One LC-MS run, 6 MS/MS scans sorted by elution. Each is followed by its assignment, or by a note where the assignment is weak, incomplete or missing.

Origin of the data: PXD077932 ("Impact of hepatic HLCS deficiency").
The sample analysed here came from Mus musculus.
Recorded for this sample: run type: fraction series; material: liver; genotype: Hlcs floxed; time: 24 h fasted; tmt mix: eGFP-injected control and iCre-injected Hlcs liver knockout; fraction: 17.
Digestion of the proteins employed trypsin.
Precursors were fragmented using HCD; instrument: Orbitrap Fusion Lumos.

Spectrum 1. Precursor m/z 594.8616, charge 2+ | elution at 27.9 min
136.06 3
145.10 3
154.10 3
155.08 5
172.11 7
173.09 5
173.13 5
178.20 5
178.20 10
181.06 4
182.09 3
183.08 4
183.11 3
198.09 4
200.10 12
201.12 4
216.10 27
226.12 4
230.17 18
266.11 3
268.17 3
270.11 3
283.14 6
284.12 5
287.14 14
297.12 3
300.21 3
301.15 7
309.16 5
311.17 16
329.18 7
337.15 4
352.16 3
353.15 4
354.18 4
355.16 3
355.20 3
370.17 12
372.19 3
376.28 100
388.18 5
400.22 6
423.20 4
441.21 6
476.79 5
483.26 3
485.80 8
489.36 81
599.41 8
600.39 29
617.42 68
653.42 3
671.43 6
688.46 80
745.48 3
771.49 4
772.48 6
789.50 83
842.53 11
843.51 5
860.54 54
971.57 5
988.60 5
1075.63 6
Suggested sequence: ISQATAQIK[TMT6plex]
Assignment confidence: almost certain, 99%
Ions assigned:
y1	376.28
y2	489.36
y3	617.42
y4	688.46
y5	789.50
y6	860.54
y7	988.60
y8	1075.63
b2	201.12
b3	329.18
b4	400.22
y3-H2O	599.41
y3-NH3	600.39
y4-NH3	671.43
y5-H2O	771.49
y5-NH3	772.48
y6-H2O	842.53
y6-NH3	843.51
y7-NH3	971.57
y7-H2O^2+	485.80
b2-H2O	183.11
b3-H2O	311.17
b5-H2O	483.26
a2	173.13
int. AT-CO	145.10
int. AT-H2O	155.08
int. QA-CO	172.11
int. AT	173.09
int. SQ-H2O	198.09
int. QA	200.10
int. SQ	216.10
int. QAT-H2O	283.14
int. SQA	287.14
int. QAT	301.15
int. QATA	372.19
int. SQAT	388.18
whole tag	230.17

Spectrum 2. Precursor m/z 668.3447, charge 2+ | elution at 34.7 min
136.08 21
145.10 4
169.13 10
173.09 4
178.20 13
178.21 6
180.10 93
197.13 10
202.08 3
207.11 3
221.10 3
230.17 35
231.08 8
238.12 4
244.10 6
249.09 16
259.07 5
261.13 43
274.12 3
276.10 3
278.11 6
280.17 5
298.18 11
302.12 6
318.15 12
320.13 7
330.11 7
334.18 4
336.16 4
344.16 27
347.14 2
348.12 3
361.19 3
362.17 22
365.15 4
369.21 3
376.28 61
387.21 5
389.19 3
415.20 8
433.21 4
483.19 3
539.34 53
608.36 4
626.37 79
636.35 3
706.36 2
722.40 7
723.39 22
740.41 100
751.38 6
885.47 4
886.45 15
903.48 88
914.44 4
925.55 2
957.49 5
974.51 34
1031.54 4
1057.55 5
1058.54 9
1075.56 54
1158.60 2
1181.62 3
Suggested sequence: LM[Oxidation]TAYNSYK[TMT6plex]
Assignment confidence: almost certain, 99%
Ions assigned:
y1	376.28
y2	539.34
y3	626.37
y4	740.41
y5	903.48
y6	974.51
y7	1075.56
b2	261.13
b3	362.17
b4	433.21
y3-H2O	608.36
y4-H2O	722.40
y4-NH3	723.39
y5-H2O	885.47
y5-NH3	886.45
y6-NH3	957.49
y7-H2O	1057.55
y7-NH3	1058.54
y8-CH4SO	1158.60
b2-CH4SO	197.13
b3-CH4SO	298.18
b3-H2O	344.16
b4-CH4SO	369.21
b4-H2O	415.20
a3	334.18
int. TA-CO	145.10
int. TA	173.09
int. NS	202.08
int. M[Oxidation]T-CO	221.10
int. M[Oxidation]T-H2O	231.08
int. M[Oxidation]T	249.09
int. YN	278.11
int. M[Oxidation]TA-H2O	302.12
int. TAY-H2O	318.15
int. M[Oxidation]TA	320.13
int. TAY	336.16
int. YNS-H2O	347.14
int. YNS	365.15
int. M[Oxidation]TAY	483.19
Y immonium	136.08
whole tag	230.17

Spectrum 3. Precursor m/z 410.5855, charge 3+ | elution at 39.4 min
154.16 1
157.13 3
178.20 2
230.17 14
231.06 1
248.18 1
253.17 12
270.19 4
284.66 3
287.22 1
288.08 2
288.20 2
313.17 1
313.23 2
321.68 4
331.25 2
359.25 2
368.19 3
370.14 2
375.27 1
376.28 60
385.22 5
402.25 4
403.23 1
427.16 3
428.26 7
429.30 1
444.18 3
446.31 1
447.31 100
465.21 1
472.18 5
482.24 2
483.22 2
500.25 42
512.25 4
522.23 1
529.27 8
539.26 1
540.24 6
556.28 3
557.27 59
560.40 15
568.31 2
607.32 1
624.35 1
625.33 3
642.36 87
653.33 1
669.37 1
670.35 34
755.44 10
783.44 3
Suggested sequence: no confident match

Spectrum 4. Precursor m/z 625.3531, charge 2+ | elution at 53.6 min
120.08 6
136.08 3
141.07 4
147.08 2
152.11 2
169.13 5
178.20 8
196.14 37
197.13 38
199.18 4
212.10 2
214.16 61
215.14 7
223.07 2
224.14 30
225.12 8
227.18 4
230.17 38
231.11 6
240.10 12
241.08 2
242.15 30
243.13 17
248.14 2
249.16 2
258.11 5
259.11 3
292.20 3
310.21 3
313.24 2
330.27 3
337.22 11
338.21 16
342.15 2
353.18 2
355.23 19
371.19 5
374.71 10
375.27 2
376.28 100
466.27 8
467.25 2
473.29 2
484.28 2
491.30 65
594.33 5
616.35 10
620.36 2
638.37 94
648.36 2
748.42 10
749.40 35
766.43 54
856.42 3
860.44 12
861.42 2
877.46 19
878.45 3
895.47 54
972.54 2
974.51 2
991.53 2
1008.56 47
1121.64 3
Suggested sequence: QLLEQFDK[TMT6plex]
Assignment confidence: almost certain, 99%
Ions assigned:
y1	376.28
y2	491.30
y3	638.37
y4	766.43
y5	895.47
y6	1008.56
y7	1121.64
b2	242.15
b3	355.23
b4	484.28
y2-H2O	473.29
y3-H2O	620.36
y4-H2O	748.42
y4-NH3	749.40
y4-H2O^2+	374.71
y5-H2O	877.46
y5-NH3	878.45
y6-NH3	991.53
b2-H2O	224.14
b2-NH3	225.12
b3-H2O	337.22
b3-NH3	338.21
b4-H2O	466.27
b4-NH3	467.25
b5-H2O	594.33
b7-H2O	856.42
a2	214.16
precursor-H2O^2+	616.35
int. LL-CO	199.18
int. LE-CO	215.14
int. LL	227.18
int. EQ-H2O	240.10
int. LE	243.13
int. EQ	258.11
int. LEQ-H2O	353.18
int. LEQ	371.19
F immonium	120.08
whole tag	230.17

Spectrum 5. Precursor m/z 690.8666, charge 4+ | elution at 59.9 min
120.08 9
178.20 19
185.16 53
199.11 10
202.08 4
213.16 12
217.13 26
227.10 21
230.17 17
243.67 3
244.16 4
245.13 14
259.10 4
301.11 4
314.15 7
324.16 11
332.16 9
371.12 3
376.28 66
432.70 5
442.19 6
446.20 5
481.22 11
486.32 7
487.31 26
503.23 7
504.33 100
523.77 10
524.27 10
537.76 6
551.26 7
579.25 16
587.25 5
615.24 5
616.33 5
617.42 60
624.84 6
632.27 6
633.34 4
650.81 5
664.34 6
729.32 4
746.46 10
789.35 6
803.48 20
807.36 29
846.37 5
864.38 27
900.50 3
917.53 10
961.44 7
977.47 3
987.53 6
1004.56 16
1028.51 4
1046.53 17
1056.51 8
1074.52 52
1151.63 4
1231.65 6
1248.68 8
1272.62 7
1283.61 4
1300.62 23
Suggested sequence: VIPSQEHLDGPLPEPFSNGEIQK[TMT6plex]
Assignment confidence: highly likely, 90%
Ions assigned:
y1	376.28
y2	504.33
y3	617.42
y4	746.46
y5	803.48
y6	917.53
y7	1004.56
y8	1151.63
y9	1248.68
y9^2+	624.84
b2	213.16
y2-H2O	486.32
y2-NH3	487.31
y2-NH3^2+	244.16
y6-NH3	900.50
y7-NH3	987.53
y9-NH3	1231.65
y9-NH3^2+	616.33
a2	185.16
int. PE-CO	199.11
int. SN	202.08
int. PF-CO	217.13
int. PE	227.10
int. PF	245.13
int. SNG	259.10
int. NGE	301.11
int. PFS-H2O	314.15
int. PEP	324.16
int. PFS	332.16
int. PSQE	442.19
int. PFSN	446.20
int. PFSNG	503.23
int. PSQEH	579.25
int. PFSNGE	632.27
F immonium	120.08
whole tag	230.17

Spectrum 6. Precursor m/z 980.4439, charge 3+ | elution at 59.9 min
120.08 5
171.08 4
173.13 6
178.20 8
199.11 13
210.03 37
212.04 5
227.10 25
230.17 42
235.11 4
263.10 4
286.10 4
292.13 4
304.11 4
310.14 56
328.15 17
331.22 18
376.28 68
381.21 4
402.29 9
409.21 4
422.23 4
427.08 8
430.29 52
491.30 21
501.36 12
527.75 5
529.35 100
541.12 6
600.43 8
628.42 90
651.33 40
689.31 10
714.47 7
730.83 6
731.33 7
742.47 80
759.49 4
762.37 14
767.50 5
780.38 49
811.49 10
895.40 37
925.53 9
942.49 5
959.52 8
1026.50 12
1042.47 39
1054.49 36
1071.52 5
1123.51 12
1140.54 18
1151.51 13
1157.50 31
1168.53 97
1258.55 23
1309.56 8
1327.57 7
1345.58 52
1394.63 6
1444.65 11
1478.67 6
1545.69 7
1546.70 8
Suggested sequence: TPEGRASPALGSGHHDGSGDSLEM[Oxidation]SSLDR
Assignment confidence: less likely, 25%
Could also be: [TMT6plex]-FC[Carbamidomethyl]LSEC[Carbamidomethyl]MC[Carbamidomethyl]C[Carbamidomethyl]ILLSDPRC[Carbamidomethyl]FWR [less likely, 15%]
Another sequence also explains some of the peaks.
Ions assigned (best match):
y10	1168.53
b2	199.11
b3	328.15
y10-NH3	1151.51
b3-H2O	310.14